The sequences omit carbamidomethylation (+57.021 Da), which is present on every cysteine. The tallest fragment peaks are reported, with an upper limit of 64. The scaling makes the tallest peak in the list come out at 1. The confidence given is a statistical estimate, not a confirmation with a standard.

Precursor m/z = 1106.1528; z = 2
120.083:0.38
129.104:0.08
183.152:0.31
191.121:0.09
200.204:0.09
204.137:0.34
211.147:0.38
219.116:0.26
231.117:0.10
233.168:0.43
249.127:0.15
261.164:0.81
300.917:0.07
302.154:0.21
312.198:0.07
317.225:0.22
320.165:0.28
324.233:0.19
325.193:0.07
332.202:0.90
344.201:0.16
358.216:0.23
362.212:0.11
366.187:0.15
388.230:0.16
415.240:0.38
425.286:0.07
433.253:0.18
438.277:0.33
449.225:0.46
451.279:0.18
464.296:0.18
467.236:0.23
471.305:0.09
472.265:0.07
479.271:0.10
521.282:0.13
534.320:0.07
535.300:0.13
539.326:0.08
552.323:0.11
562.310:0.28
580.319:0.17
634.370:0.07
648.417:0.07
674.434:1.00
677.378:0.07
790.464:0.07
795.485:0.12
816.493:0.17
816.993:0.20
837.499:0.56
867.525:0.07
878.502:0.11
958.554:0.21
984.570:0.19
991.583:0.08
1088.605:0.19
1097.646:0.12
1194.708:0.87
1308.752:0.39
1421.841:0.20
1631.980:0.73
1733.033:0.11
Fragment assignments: 120.083 -> imm. F | 129.104 -> y1-H2O | 183.152 -> int. PI-CO | 191.121 -> int. FA-CO | 204.137 -> y2 | 211.147 -> int. PI | 219.116 -> int. FA | 231.117 -> int. FT-H2O | 233.168 -> a2 | 249.127 -> int. FT | 261.164 -> b2 | 302.154 -> int. AFT-H2O | 312.198 -> int. TPI | 317.225 -> y3 | 320.165 -> int. AFT | 324.233 -> int. PIL | 325.193 -> int. LNP | 332.202 -> b3 | 358.216 -> int. PLF | 366.187 -> int. FAF | 438.277 -> int. PILN | 451.279 -> a4 | 464.296 -> y4 | 467.236 -> int. FAFT | 471.305 -> int. PLFI | 472.265 -> int. NPLF | 479.271 -> b4 | 521.282 -> int. PLFY | 552.323 -> a5 | 562.310 -> b5-H2O | 580.319 -> b5 | 648.417 -> int. PILNPL | 674.434 -> y6 | 677.378 -> b6 | 790.464 -> b7 | 816.493 -> y14++ | 816.993 -> y14++ isotope | 837.499 -> y7 | 984.570 -> y8 | 1097.646 -> y9 | 1194.708 -> y10 | 1308.752 -> y11 | 1421.841 -> y12 | 1631.980 -> y14 | 1733.033 -> y15
Possible peptides:
* IFAFTPILNPLFYPLFIGK 99%
Modifications: none | Elemental formula: C115H167N21O23 | Intensity explained: 81% | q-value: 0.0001 | Stretches of unproven order: I1-F2, P14-L15, G18-K19

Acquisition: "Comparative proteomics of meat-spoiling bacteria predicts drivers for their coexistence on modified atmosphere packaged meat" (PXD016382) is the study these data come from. Experimental condition: material: bacterial cells; medium: meat simulation medium; time: exponential growth phase. Digestion: trypsin. Fragmentation by HCD; spectra measured on Q Exactive HF-X.